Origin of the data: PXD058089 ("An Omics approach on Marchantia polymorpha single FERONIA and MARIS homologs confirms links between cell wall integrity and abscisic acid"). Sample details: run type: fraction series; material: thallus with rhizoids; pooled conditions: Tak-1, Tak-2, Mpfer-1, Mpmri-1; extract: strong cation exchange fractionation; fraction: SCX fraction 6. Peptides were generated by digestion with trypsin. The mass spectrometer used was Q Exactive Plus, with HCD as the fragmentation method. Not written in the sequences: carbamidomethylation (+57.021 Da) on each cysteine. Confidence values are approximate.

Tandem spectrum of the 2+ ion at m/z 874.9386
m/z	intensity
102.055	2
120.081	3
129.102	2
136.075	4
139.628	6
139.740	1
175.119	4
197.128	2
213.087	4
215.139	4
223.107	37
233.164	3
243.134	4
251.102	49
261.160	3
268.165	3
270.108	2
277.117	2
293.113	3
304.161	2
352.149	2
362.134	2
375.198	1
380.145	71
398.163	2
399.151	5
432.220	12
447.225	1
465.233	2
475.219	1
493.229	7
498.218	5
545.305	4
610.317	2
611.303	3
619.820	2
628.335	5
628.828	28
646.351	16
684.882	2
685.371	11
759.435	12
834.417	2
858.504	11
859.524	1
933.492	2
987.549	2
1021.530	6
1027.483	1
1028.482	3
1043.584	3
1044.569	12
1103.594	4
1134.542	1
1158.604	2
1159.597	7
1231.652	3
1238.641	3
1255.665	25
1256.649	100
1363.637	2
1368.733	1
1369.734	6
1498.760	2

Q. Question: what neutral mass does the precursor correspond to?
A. A neutral mass of 1747.863 Da follows from (m/z − 1.00728) × 2.

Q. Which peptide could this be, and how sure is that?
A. SYELPDGQ(+0.98)VITIGAER (confidence 99%)

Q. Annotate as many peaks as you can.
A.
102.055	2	imm E
120.081	3	?
129.102	2	?
136.075	4	imm Y
139.628	6	?
139.740	1	?
175.119	4	y1+
197.128	2	internal-IT-H2O
213.087	4	internal-PD
215.139	4	internal-IT
223.107	37	a2+
233.164	3	?
243.134	4	internal-EL
251.102	49	b2+
261.160	3	?
268.165	3	?
270.108	2	internal-PDG
277.117	2	?
293.113	3	internal-YE
304.161	2	y2+
352.149	2	a3+
362.134	2	b3-H2O+
375.198	1	y3+
380.145	71	b3+
398.163	2	?
399.151	5	internal-PDGQ(+0.98)
432.220	12	y4+
447.225	1	?
465.233	2	a4+
475.219	1	b4-H2O+
493.229	7	b4+
498.218	5	internal-PDGQ(+0.98)V
545.305	4	y5+
610.317	2	?
611.303	3	internal-PDGQ(+0.98)VI
619.820	2	y12-H2O++
628.335	5	y6-H2O+
628.828	28	y12++
646.351	16	y6+
684.882	2	?
685.371	11	y13++
759.435	12	y7+
834.417	2	?
858.504	11	y8+
859.524	1	?
933.492	2	?
987.549	2	y9+
1021.530	6	?
1027.483	1	?
1028.482	3	?
1043.584	3	?
1044.569	12	y10+
1103.594	4	?
1134.542	1	?
1158.604	2	?
1159.597	7	y11+
1231.652	3	?
1238.641	3	y12-H2O+
1255.665	25	?
1256.649	100	y12+
1363.637	2	?
1368.733	1	?
1369.734	6	y13+
1498.760	2	?

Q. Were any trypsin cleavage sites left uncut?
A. There are none.